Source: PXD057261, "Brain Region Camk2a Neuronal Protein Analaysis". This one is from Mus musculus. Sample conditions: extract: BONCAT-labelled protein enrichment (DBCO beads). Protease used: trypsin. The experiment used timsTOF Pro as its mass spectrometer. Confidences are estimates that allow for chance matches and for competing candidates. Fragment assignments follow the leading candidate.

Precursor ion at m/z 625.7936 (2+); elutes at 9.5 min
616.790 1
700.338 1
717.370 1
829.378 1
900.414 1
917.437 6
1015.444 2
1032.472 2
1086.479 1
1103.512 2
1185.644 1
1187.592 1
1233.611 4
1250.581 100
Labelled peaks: 717.370 is y5; 917.437 is y7; 1032.472 is y8; 1103.512 is y9; 700.338 is y5-NH3; 829.378 is y6-NH3; 900.414 is y7-NH3; 1015.444 is y8-NH3; 1086.479 is y9-NH3; 616.790 is prec-H2O++; 1250.581 is prec
Suggested sequence: FADAEEEQRR
Chance of being right: 90%
Not ruled out: none found
Modifications: none; Calculated mass: 1249.5687 Da; Error: +3.1 ppm; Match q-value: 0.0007; Protein match: Vesicle-fusing ATPase (Nsf, P46460); Protein's organism: Mus musculus; Measured neutral mass: 1249.573 Da; Specificity: one end was not made by the enzyme; Residues whose order the peaks leave open: A4-E5, E6-R10